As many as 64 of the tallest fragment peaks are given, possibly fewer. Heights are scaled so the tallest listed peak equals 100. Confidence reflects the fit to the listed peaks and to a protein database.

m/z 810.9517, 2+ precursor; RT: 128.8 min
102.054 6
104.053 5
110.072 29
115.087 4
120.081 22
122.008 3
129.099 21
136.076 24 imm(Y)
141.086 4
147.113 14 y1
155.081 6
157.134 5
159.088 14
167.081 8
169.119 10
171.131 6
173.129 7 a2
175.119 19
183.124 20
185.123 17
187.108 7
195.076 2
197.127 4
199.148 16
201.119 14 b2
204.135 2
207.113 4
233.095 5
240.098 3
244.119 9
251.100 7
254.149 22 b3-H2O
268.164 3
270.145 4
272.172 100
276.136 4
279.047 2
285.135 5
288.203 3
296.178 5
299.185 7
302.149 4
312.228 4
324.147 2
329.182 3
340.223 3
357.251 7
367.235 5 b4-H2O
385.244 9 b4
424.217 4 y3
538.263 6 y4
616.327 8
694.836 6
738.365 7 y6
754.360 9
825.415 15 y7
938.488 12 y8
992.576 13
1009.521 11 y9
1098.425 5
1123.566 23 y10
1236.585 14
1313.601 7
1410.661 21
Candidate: ISALLNALSTVNNYK
Assignment confidence: firm, 99%
Alternative assignments: n/a
PTMs: none | Molecular formula: C72H121N19O23 | Calculated monoisotopic mass: 1619.8883 Da | Error: +0.4 ppm | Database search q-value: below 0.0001 | Protein: BMS1, ribosome biosis factor (BMS1, A0A8V0YGR9) | Position in protein: 1231-1245 | Organism: Gallus gallus | Neutral mass: 1619.889 Da | Order not shown by the fragments: I1-S2, A3-L4, T10-V11, N13-Y14

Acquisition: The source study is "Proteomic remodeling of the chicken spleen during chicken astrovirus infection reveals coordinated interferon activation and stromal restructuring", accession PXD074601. The analysed material came from Gallus gallus. Digestion was done with trypsin. For these measurements the instrument was Q Exactive.